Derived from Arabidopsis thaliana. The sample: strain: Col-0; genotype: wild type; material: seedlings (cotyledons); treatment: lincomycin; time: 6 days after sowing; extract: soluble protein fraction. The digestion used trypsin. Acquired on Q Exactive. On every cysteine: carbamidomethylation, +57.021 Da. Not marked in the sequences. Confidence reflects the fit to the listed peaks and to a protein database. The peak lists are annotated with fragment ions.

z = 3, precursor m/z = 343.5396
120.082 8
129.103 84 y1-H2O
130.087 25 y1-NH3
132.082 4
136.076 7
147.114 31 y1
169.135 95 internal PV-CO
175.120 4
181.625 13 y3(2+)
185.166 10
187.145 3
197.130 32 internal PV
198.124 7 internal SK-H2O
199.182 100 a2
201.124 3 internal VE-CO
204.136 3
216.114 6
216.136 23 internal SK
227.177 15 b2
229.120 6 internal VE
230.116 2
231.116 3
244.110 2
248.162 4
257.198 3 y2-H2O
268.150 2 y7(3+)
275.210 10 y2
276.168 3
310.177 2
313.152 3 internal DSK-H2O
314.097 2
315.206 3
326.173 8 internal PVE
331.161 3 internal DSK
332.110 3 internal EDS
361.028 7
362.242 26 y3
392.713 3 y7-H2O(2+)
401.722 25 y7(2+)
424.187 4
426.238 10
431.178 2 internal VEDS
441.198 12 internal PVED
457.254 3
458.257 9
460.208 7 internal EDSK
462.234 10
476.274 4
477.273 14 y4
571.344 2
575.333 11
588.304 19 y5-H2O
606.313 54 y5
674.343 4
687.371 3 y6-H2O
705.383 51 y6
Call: IIPVEDSKK 99%
Chemical formula: C46H81N11O15; Monoisotopic mass: 1027.5914 Da; Mass error: +5.4 ppm; Explained intensity: 84%; Cleavages seen: 7 of 8; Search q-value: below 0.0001; Precursor neutral mass: 1027.597 Da